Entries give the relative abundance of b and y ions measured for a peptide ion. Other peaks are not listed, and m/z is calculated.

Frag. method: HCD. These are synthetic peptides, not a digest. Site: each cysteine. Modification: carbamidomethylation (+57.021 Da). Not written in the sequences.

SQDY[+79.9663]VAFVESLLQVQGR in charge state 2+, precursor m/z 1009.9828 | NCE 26
175.119	5	y1
216.098	9	b2
232.140	26	y2
331.125	14	b3
360.199	40	y3
459.267	39	y4
574.154	40	b4
587.326	46	y5
673.223	45	b5
700.410	45	y6
744.260	33	b6
813.494	16	y7
891.328	31	b7
900.526	51	y8
990.397	30	b8
1029.569	100	y9
1119.439	14	b9
1128.637	74	y10
1275.706	59	y11
1346.743	67	y12

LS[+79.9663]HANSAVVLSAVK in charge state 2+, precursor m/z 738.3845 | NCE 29
147.113	40	y1
246.181	26	y2
317.218	12	y3
404.250	34	y4
517.334	23	y5
598.343	73	y12++
616.403	22	y6
715.471	24	y7
786.508	29	y8
873.540	41	y9
987.583	87	y10
1058.620	100	y11

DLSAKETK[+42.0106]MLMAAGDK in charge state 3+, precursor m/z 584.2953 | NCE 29
147.113	7	y1
229.118	22	b2
262.140	3	y2
296.642	2	y6++
316.150	3	b3
319.161	12	y3
353.184	2	y7++
390.198	15	y4
458.243	7	b8++
461.235	28	y5
503.757	2	y9++
523.763	3	b9++
592.276	46	y6
644.325	5	b6
682.849	21	y12++
705.360	38	y7
718.368	15	y13++
745.373	4	b7
761.884	100	y14++
818.426	5	y15++
836.400	30	y8
915.478	15	b8
1006.506	5	y9
1046.519	13	b9
1107.554	8	y10
1159.603	2	b10
1236.596	9	y11

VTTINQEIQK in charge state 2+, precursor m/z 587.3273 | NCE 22
147.113	33	y1
201.123	99	b2
275.171	26	y2
302.171	18	b3
380.203	4	y6++
388.255	17	y3
415.255	16	b4
436.745	7	y7++
487.269	100	y8++
517.298	19	y4
529.298	11	b5
537.793	59	y9++
645.357	18	y5
657.357	4	b6
759.400	94	y6
786.399	4	b7
872.484	31	y7
899.483	4	b8
973.531	84	y8
1027.542	6	b9
1074.579	11	y9

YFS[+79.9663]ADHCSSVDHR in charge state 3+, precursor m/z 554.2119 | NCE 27
175.119	11	y1
311.139	20	b2
312.178	100	y2
427.205	14	y3
430.688	7	y7++
478.137	4	b3
499.217	21	y8++
526.273	7	y4
556.731	8	y9++
592.249	16	y10++
613.305	14	y5
675.229	4	b11++
675.748	65	y11++
749.282	13	y12++
860.368	12	y7

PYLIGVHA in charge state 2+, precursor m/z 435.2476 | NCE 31
227.114	100	y2
261.123	45	b2
326.182	6	y3
374.207	14	b3
383.204	28	y4
496.288	25	y5
544.313	6	b5
609.372	35	y6
772.435	29	y7

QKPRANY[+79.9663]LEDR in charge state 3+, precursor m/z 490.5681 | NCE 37
175.119	38	y1
290.146	28	y2
419.188	23	y3
532.273	15	y4
558.745	11	y8++
607.272	100	y9++
671.319	4	y10++
775.302	7	y5
889.345	4	y6
960.382	9	y7

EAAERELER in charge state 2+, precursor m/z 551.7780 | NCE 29
175.119	100	y1
201.087	16	b2
272.124	2	b3
304.162	7	y2
351.698	27	y5++
417.246	14	y3
451.738	7	y7++
487.257	64	y8++
546.288	13	y4
557.268	4	b5
686.310	9	b6
799.394	12	b7
928.437	82	b8

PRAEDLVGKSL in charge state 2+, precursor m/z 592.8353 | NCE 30
132.102	13	y1
219.134	21	y2
254.161	3	b2
347.229	9	y3
404.250	20	y4
454.241	5	b4
483.772	32	b9++
527.288	71	b10++
569.268	21	b5
616.403	7	y6
682.352	30	b6
781.420	100	b7
838.442	54	b8
966.537	20	b9

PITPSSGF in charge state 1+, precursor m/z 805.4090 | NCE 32
166.086	6	y1
223.108	4	y2
310.140	9	y3
312.192	10	b3
397.172	8	y4
409.245	3	b4
494.225	100	y5
496.277	4	b5

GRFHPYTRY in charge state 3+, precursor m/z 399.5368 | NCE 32
182.081	9	y1
214.130	21	b2
249.632	6	b4++
338.182	3	y2
350.177	30	y5++
361.198	12	b3
439.230	63	y3
498.257	61	b4
602.293	100	y4
699.346	47	y5

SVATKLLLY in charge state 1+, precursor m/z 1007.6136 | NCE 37
182.081	3	y1
187.108	91	b2
258.145	82	b3
295.165	4	y2
359.193	53	b4
487.287	14	b5
600.372	100	b6
649.428	3	y5
713.456	23	b7